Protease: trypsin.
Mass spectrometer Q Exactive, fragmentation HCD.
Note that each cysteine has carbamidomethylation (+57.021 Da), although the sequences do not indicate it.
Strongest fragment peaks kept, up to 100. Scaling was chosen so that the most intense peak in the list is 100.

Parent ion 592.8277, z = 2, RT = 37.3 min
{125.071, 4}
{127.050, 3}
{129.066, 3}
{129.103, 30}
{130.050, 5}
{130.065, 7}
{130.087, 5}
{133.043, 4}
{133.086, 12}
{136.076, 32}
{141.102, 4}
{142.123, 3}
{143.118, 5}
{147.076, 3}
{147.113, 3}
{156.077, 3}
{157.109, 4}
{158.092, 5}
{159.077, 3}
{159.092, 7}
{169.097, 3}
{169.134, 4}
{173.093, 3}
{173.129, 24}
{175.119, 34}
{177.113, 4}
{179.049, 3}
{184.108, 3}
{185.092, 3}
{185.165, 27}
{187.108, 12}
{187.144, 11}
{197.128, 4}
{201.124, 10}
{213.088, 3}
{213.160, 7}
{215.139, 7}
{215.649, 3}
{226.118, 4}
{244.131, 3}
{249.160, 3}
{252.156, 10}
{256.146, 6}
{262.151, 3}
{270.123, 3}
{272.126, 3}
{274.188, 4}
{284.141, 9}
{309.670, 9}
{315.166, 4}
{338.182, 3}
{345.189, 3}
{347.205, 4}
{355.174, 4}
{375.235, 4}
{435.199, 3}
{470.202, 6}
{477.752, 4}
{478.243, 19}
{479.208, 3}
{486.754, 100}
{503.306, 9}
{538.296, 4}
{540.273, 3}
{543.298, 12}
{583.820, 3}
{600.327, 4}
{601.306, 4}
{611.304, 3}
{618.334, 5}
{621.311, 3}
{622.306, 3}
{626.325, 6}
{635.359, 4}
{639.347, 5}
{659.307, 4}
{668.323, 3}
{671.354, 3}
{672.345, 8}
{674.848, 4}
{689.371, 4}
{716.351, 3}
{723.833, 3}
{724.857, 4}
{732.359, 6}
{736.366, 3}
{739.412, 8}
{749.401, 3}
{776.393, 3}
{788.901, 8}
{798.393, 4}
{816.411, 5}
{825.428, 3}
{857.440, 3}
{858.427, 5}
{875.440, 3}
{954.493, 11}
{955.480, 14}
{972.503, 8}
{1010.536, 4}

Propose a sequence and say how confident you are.
VLPWADRTAR
Certainty: very high

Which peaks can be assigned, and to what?
y8(2+) 486.754
y1 175.119
a2 185.165
y8-NH3(2+) 478.243
y8-NH3 955.480
y9(2+) 543.298
y8-H2O 954.493
y5(2+) 309.670
internal-PW 284.141
y4 503.306
y6-NH3 672.345
y8 972.503
imm. W 159.092
b2 213.160
internal-PWAD 470.202
internal-PW-CO 256.146
y5 618.334
y1-NH3 158.092
y7-NH3 858.427
y5-H2O 600.327
y3 347.205
y5-NH3 601.306
b9 1010.536
y6 689.371
y8-H2O(2+) 477.752
y1-H2O 157.109
y6(2+) 345.189
internal-TA 173.093
y7-H2O 857.440
y6-H2O 671.354